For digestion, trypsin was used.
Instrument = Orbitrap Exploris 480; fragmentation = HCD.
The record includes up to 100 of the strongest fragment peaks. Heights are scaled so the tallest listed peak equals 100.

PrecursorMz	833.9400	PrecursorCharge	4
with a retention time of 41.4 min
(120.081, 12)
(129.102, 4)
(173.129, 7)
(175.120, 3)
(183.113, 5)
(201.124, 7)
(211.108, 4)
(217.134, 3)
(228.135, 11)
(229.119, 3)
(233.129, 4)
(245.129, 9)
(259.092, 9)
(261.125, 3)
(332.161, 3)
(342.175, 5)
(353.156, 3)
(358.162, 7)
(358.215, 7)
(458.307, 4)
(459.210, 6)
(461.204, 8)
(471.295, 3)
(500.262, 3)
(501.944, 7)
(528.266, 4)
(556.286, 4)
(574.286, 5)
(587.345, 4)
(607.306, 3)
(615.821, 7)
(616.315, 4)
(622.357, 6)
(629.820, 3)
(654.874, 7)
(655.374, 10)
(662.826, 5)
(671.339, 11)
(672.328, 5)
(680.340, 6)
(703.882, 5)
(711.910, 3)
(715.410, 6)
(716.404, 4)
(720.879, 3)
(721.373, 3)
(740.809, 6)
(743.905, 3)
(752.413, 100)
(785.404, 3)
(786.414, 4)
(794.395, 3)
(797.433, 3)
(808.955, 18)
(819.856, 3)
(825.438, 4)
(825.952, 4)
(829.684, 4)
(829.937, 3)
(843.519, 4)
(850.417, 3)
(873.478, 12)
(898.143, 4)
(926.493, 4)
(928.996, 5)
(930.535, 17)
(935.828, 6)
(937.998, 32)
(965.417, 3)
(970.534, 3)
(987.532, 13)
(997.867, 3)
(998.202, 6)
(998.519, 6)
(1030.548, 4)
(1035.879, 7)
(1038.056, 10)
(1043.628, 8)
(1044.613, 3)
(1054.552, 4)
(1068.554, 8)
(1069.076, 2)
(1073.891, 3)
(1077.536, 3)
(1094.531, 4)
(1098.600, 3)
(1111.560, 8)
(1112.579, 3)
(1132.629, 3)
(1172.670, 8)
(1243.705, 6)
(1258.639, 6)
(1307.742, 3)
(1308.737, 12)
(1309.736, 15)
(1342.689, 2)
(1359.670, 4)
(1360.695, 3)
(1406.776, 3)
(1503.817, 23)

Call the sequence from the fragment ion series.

Precursor record: m/z 833.9400 | charge 4+ | neutral mass 3331.731 Da.

Reading from the C-terminal end, the y series starts at water plus a proton (19.018):
y1 175.120: +156.102 = R
y 458.307: +283.187 = a stretch that the mass alone does not identify
y 587.345: +129.038 = E
y 715.410: +128.065 = Q
y 843.519: +128.109 = K
y 930.535: +87.016 = S
y 1043.628: +113.093 = L/I
y 1172.670: +129.042 = E
y 1243.705: +71.035 = A
y 1406.776: +163.071 = Y
y 1503.817: +97.041 = P
The whole peptide (MH+) lies 1828.92 above the last y ion, matching a stretch that the mass alone does not identify

b ladder, starting at 1.007 for a proton, read from the N-terminus:
b2 228.135: +227.128 = a gap that fits A + R, or L/I + N, or Q + V (order open)
b3 342.175: +114.040 = N
b4 528.266: +186.091 = W
b6 797.433: +269.167 = a gap that fits L/I + R (order open)
b7 926.493: +129.060 = E
b8 1054.552: +128.059 = Q
b9 1111.560: +57.008 = G
b10 1258.639: +147.079 = F
b11 1359.670: +101.031 = T

Across the two ladders, b 1359.670 to the complement of y 1503.817: 470.26 = a stretch that the mass alone does not identify

Reading, N- to C-terminus: <227.128>NW<269.167>EQGFT<470.26>PYAELSKQE<283.187>R (unresolved stretches are given as masses). Read L as L or I.

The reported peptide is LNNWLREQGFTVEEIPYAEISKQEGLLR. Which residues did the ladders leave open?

227.128: LN, 227.127 by calculation
269.167: LR, 269.185 by calculation
470.26: VEEI, 470.238 by calculation
283.187: GLL, 283.190 by calculation
Its calculated mass is 3331.720 Da, and the precursor gives 3331.731.

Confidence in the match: confident, 99%
Peak assignments: y1 = 175.120, y4 = 458.307, y5 = 587.345, y6 = 715.410, y6 2+ = 358.215, y7 = 843.519, y8 = 930.535, y9 = 1043.628, y10 = 1172.670, y11 = 1243.705, y11 2+ = 622.357, y12 = 1406.776, y12 2+ = 703.882, y13 = 1503.817, y13 2+ = 752.413, y13 3+ = 501.944, y14 2+ = 808.955, y15 2+ = 873.478, y16 2+ = 937.998, y17 2+ = 987.532, y18 2+ = 1038.056, y23 3+ = 898.143, y24 3+ = 935.828, y25 3+ = 997.867, y26 3+ = 1035.879, y27 3+ = 1073.891, b2 = 228.135, b3 = 342.175, b4 = 528.266, b6 = 797.433, b7 = 926.493, b8 = 1054.552, b9 = 1111.560, b9 2+ = 556.286, b10 = 1258.639, b10 2+ = 629.820, b11 = 1359.670, b11 2+ = 680.340, b13 2+ = 794.395, y13-NH3 2+ = 743.905, y16-H2O 2+ = 928.996, b2-NH3 = 211.108, b9-NH3 = 1094.531, b11-H2O 2+ = 671.339, b12-H2O 2+ = 720.879, b12-NH3 2+ = 721.373, b13-H2O 2+ = 785.404, b14-NH3 2+ = 850.417, a4 = 500.262, p-NH3 4+ = 829.684, int. TV-CO = 173.129, int. TV-H2O = 183.113, int. TV = 201.124, int. VE = 229.119, int. PY-CO = 233.129, int. EE = 259.092, int. PY = 261.125, int. PYA = 332.161, int. VEE = 358.162, int. TVEE = 459.210, int. PYAE = 461.204, int. PYAEI = 574.286, imm. F = 120.081, p-NH3 4+ isotope = 829.937, y25 3+ isotope = 998.202